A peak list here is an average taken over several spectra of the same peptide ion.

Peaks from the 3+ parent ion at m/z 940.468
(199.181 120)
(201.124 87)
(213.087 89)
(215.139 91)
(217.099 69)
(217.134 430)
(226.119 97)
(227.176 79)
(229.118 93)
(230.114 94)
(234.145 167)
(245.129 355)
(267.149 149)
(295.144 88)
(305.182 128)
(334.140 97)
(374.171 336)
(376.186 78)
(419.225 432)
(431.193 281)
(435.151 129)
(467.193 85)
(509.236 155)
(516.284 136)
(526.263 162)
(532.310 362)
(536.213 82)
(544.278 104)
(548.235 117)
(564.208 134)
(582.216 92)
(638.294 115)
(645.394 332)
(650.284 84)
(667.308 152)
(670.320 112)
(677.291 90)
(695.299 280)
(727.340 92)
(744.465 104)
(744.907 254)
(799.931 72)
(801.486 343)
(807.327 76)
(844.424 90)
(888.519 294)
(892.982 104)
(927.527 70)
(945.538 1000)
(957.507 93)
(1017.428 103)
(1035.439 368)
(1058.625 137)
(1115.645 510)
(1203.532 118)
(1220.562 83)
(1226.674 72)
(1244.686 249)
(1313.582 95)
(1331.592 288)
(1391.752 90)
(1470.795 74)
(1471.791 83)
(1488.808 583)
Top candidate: FFGDDLPDQPAQPFEGLGSGVIINASK, very high, 99%
Mods: none | Calculated monoisotopic mass: 2818.3814 Da | From protein: Periplasmic pH-dependent serine endoprotease DegQ (degQ, P39099) | Location: 75-101 | Protein's organism: Escherichia coli
Marked peaks: y2 +SK = 234.145; y3 +A = 305.182; y4 +N = 419.225; y5 +I = 532.310; y6 +I = 645.394; y7 +V = 744.465; y8 +G = 801.486; y9 +S = 888.519; y10 +G = 945.538; y11 +L = 1058.625; y12 +G = 1115.645; y13 +E = 1244.686; y14 +F = 1391.752; y15 +P = 1488.808; y15 2+ = 744.907; y18 2+ +PAQ = 892.982; b2 +FF = 295.144; b4 +GD = 467.193; b5 +D = 582.216; b6 +L = 695.299; b9 +PDQ = 1035.439; b11 +PA = 1203.532; b12 +Q = 1331.592; y10-H2O = 927.527; y13-H2O = 1226.674; y15-H2O = 1470.795; y15-NH3 = 1471.791; y16-H2O 2+ = 799.931; b5-H2O = 564.208; b6-H2O = 677.291; b9-H2O = 1017.428; b12-H2O = 1313.582; a2 = 267.149; a6 = 667.308; int. II-CO = 199.181; int. DL-CO = 201.124; int. PD = 213.087; int. PF-CO = 217.134; int. QP = 226.119; int. II = 227.176; int. DL = 229.118; int. PF = 245.129; int. FEG = 334.140; int. PFE = 374.171; int. PFEG = 431.193; int. FGDD = 435.151; int. PDQPA = 509.236; int. PFEGL = 544.278; int. PAQPFE = 670.320

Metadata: The sample was sourced from Escherichia coli. Dissociation method: HCD.